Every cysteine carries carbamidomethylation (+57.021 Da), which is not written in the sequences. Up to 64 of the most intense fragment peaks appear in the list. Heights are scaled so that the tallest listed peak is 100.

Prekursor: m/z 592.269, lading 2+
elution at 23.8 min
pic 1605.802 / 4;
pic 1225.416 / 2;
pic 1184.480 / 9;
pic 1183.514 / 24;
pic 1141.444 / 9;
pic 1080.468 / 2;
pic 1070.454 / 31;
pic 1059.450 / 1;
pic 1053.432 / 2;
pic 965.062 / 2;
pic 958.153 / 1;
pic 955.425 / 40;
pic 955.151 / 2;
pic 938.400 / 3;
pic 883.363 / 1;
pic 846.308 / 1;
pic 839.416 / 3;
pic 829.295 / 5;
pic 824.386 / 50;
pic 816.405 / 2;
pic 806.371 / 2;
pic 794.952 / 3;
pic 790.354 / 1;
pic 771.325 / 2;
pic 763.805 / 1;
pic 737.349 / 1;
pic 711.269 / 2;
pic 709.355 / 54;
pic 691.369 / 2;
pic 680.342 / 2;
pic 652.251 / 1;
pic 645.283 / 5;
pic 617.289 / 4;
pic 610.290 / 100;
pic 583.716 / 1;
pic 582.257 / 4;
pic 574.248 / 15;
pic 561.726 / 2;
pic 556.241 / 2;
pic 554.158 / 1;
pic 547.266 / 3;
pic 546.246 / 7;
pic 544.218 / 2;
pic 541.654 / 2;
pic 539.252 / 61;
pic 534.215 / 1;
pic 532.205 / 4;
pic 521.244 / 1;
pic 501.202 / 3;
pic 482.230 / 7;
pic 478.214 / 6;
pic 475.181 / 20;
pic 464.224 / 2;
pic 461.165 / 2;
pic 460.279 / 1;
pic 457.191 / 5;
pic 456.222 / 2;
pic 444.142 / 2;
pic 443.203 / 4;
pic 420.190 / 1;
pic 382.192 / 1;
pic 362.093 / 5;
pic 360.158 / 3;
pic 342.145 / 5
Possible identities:
1. LDMDVAGSYGR | 0.99
Modified residues: none | Molecular formula: C49H78N14O18S | Calculated monoisotopic mass: 1182.5339 Da | Bonds covered: 7 of 10 | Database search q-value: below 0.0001 | Protein: CN hydrolase domain-containing protein (PDIGIT_LOCUS9534, A0A9W4UI82) | Residues: 404-414 | Residues whose order the peaks leave open: S8-R11
Labelled peaks:
mz,ion
610.290,y(6)
539.252,y(5)
709.355,y(7)
824.386,y(8)
955.425,y(9)
1070.454,y(10)
475.181,b(4)
574.248,b(5)
482.230,y(4)
478.214,y(9)++
342.145,b(3)-H2O
645.283,b(6)
617.289,a(6)
360.158,b(3)
938.400,y(9)-NH3
461.165,internal-DMDV
1053.432,y(10)-NH3
806.371,y(8)-H2O
464.224,y(4)-H2O
556.241,b(5)-H2O
771.325,b(8)-H2O
521.244,y(5)-H2O

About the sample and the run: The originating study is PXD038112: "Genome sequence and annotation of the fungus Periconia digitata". Sample organism: Periconia digitata. Experimental condition: strain: Y3 (CNCM I-4278); material: mycelium. The proteins were cleaved with trypsin. The instrument used was timsTOF Pro.